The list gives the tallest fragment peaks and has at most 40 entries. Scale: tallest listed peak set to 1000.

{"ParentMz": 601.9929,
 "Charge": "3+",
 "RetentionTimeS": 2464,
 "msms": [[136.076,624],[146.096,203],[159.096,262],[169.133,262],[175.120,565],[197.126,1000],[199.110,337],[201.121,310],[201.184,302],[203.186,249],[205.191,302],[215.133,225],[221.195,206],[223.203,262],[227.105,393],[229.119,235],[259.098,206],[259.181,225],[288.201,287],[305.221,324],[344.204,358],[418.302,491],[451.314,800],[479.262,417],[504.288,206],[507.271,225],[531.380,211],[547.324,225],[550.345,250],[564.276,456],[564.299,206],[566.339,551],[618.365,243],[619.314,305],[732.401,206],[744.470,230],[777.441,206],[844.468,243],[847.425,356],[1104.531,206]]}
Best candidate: (+304.21)-LEAPELDLDSELR - 0.99
Modifications: an iTRAQ 8-plex tag on the N-terminus
Calculated mass: 1802.9569 Da
Precursor mass error: +0.0 ppm
Backbone bonds with an ion: 9 of 12
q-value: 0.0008
Species: Felis catus
Order taken from the database: E2-A3, P4-E5, S10-E11
Assigned peaks:
- y1 +R, 175.120
- y2 +L, 288.201
- y4 +SE, 504.288
- y5 +D, 619.314
- y6 +L, 732.401
- y7 +D, 847.425
- b1 +(+304.21)-L, 418.302
- b3 +EA, 618.365
- b5 +PE, 844.468

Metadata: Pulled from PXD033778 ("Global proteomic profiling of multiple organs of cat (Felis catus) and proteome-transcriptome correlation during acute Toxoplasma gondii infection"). Source organism: Felis catus. For digestion, trypsin was used. What were the spectra measured on? TripleTOF 5600.